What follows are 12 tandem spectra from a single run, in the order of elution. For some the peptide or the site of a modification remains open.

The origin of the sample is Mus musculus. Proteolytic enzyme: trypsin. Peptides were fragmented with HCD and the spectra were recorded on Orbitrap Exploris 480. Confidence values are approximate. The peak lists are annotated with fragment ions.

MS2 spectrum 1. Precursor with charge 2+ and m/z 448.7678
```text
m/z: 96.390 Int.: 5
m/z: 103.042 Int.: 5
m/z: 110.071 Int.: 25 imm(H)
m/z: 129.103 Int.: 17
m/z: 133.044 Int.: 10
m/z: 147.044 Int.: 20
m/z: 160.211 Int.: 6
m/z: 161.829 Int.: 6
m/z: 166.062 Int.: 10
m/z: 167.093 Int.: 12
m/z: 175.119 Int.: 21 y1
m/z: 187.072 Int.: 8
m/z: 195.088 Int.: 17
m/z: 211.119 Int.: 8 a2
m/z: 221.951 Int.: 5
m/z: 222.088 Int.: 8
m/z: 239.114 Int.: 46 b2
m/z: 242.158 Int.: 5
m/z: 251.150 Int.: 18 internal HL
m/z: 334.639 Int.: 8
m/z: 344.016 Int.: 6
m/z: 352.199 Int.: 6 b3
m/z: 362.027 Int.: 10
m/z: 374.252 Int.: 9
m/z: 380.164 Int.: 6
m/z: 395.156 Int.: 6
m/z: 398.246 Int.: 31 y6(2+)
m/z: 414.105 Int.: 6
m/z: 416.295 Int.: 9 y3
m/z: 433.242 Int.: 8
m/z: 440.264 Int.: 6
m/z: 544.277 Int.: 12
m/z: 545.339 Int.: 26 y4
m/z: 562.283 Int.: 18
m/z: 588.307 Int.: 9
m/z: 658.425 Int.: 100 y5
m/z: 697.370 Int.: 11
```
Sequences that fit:
#1 THLELKR - 98%
Modified residues: none

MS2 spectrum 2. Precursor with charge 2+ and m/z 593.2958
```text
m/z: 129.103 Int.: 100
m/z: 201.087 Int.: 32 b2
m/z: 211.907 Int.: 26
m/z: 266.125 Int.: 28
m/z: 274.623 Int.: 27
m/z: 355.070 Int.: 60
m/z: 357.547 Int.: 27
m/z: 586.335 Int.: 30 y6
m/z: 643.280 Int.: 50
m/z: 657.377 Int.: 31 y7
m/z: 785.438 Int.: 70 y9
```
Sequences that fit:
#1 EAEAGAAAVGPSR - 90%
Modified residues: none

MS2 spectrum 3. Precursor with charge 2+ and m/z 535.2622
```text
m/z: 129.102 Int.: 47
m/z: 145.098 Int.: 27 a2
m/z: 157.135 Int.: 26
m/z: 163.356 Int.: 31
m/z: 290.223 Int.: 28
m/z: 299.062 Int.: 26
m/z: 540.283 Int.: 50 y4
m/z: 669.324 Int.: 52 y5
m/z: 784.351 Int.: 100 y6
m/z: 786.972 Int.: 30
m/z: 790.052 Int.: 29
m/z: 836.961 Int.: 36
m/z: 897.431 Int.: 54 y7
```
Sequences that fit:
#1 ATLDEYTTR - 99%
Modified residues: none

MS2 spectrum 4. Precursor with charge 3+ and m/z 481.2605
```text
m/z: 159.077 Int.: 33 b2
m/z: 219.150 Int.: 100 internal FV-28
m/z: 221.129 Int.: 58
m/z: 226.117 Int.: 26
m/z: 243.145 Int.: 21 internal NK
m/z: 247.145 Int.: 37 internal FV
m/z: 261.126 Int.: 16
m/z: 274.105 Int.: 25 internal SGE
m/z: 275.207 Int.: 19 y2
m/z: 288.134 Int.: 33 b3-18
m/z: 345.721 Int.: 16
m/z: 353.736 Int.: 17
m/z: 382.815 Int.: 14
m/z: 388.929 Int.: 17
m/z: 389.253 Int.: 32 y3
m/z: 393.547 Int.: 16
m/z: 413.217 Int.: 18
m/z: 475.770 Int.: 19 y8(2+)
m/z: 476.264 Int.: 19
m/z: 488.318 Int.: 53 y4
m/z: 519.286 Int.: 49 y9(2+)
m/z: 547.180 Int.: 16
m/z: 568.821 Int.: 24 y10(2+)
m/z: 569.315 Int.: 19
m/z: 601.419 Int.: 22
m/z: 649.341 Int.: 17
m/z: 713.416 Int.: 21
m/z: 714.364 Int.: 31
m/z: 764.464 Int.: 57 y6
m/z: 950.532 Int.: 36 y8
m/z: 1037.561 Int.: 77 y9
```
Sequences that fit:
#1 GTFVSGEYLVNKK - 99%
Modified residues: none

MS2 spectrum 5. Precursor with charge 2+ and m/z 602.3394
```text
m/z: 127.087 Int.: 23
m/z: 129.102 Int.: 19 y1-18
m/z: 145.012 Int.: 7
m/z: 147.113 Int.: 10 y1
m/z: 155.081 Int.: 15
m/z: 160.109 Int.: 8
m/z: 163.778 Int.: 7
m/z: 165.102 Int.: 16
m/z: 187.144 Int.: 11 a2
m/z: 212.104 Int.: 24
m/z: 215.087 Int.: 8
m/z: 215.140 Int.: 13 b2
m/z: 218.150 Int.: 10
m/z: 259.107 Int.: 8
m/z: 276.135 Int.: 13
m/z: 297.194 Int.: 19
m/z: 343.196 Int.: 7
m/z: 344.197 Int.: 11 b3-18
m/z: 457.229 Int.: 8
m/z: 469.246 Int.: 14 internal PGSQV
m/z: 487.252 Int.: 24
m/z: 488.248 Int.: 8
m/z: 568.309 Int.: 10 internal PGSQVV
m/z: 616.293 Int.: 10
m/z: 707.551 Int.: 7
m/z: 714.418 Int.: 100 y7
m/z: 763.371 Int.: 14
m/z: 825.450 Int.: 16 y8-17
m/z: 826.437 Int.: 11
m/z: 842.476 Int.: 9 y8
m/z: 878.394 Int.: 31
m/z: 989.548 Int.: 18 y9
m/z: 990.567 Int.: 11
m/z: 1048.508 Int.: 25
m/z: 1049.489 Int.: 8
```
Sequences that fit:
#1 LTFQPGSQVVK - 90%
Modified residues: none

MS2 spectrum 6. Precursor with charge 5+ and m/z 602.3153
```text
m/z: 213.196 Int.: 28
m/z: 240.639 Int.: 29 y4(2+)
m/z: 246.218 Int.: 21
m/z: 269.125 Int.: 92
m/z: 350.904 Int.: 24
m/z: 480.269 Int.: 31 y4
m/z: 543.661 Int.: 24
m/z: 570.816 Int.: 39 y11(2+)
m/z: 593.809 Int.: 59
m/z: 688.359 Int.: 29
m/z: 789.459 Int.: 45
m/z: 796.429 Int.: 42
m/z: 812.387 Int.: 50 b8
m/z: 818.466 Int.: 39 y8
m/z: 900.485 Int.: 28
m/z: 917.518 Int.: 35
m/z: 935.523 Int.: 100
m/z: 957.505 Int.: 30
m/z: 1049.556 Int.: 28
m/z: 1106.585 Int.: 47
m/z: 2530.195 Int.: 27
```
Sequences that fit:
#1 KGEPAEAEVPSEIKDSSLPPQPAGIPAHR - 60%

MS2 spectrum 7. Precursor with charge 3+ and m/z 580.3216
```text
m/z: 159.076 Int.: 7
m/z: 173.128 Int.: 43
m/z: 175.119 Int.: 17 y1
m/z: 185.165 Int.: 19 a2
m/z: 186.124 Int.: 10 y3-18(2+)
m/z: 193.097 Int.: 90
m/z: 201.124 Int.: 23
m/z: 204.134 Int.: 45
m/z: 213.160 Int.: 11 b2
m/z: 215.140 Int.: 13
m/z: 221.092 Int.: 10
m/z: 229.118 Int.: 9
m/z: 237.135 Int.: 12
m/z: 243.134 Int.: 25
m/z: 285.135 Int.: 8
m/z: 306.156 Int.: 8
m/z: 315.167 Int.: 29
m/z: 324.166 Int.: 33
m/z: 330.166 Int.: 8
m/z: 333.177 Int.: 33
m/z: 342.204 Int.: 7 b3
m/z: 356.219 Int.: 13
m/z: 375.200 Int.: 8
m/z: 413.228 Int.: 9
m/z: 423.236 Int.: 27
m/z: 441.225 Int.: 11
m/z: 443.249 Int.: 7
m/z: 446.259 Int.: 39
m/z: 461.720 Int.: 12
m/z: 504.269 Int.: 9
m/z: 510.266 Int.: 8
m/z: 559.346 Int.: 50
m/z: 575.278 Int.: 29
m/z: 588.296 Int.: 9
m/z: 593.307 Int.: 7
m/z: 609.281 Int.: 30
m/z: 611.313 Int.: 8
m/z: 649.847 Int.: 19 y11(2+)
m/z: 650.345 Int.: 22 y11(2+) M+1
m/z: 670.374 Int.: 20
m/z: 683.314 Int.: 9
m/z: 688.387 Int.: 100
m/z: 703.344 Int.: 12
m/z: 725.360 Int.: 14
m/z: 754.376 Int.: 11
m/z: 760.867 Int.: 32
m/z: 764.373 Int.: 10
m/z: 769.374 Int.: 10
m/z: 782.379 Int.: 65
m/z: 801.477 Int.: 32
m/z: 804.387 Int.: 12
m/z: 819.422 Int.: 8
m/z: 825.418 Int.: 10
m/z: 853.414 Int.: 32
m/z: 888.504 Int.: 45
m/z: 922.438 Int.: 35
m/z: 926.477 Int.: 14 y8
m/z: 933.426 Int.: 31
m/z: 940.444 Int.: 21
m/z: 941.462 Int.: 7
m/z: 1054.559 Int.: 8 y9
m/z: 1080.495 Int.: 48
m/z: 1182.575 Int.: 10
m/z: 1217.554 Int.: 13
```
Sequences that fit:
#1 IVEVPFKGDVEHTIR - 90%
Modified residues: none
Likely co-fragmented peptide: VSHVSTGGGASLELLEGK (3+, m/z 580.98): y2 = 204.134; b3 = 324.166; y3 = 333.177; b4 = 423.236; y4 = 446.259; b5 = 510.266; y5 = 559.346; b6 = 611.313; y6 = 688.387; b8 = 725.360; b9 = 782.379; y7 = 801.477; b10 = 853.414; y8 = 888.504; b11 = 940.444; b13 = 1182.575

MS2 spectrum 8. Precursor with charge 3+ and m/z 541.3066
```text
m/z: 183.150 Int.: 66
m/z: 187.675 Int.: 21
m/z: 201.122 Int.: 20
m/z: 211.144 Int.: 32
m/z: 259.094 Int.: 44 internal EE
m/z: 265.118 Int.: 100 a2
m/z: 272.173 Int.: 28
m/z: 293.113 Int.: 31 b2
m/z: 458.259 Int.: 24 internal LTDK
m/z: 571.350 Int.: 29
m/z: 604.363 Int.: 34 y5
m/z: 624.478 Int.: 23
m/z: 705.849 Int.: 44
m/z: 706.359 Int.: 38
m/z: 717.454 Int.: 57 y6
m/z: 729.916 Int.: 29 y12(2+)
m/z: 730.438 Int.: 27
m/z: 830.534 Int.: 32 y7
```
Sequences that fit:
#1 YEEEIKILTDKLK - 90%
Modified residues: none

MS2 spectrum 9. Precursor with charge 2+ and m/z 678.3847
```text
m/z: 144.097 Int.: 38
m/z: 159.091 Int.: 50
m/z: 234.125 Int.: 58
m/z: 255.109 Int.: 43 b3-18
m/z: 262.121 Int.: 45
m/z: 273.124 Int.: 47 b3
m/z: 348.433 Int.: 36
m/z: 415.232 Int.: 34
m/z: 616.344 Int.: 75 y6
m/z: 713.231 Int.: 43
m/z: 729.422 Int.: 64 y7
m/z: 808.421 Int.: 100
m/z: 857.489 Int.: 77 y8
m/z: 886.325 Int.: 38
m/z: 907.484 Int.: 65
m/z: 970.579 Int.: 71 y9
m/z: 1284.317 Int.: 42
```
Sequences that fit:
#1 NGTILQLAVSPSR - 90%
Modified residues: none

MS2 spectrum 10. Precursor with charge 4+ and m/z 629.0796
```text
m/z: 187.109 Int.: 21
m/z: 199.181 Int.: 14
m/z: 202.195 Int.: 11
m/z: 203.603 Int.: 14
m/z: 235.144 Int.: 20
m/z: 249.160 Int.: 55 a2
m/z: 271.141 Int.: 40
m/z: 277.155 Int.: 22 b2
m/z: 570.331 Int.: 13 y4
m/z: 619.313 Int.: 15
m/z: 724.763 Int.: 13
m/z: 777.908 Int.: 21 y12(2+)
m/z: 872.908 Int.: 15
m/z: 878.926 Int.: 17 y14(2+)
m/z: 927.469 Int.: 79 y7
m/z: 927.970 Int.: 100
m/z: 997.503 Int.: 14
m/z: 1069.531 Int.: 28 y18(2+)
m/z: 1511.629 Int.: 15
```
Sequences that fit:
#1 IYVGNLPSDVREKDLEDLFYK - 90%
Modified residues: none

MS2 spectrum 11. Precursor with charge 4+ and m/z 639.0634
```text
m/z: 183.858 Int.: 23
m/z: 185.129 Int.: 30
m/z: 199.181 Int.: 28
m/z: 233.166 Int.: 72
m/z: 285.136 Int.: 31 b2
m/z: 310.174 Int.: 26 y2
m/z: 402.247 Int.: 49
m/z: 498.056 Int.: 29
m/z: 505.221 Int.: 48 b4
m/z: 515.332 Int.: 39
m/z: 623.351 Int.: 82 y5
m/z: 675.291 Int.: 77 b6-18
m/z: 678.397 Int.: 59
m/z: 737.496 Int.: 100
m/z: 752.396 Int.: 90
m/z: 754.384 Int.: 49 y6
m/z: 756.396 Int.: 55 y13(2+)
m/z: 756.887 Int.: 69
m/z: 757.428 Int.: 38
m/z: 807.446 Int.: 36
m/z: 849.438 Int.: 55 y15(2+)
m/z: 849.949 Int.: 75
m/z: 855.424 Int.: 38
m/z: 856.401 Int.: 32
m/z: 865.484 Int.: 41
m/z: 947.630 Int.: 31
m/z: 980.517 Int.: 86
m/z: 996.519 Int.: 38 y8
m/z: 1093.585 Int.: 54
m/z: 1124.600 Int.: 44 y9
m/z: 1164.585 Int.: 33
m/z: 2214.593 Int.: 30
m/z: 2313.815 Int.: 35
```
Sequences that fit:
#1 HFGYTSYSVSNSVKEIMAEIYK - 90%
Modified residues: none

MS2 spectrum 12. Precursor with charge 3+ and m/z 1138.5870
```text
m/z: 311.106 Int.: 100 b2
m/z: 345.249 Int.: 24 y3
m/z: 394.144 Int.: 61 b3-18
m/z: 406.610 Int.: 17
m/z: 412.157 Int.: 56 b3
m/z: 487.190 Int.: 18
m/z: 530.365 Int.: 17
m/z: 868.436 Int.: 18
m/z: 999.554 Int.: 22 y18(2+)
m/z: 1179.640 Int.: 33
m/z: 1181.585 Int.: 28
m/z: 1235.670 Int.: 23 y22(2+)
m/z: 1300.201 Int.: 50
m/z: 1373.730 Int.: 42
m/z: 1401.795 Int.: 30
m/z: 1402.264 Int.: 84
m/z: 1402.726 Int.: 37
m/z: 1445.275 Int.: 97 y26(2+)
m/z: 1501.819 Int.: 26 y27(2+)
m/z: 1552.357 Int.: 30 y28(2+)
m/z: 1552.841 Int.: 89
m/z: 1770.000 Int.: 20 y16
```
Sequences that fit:
#1 YM(ox)TISGFQIEETIDRETSGNLEQLLLAVVK - 60%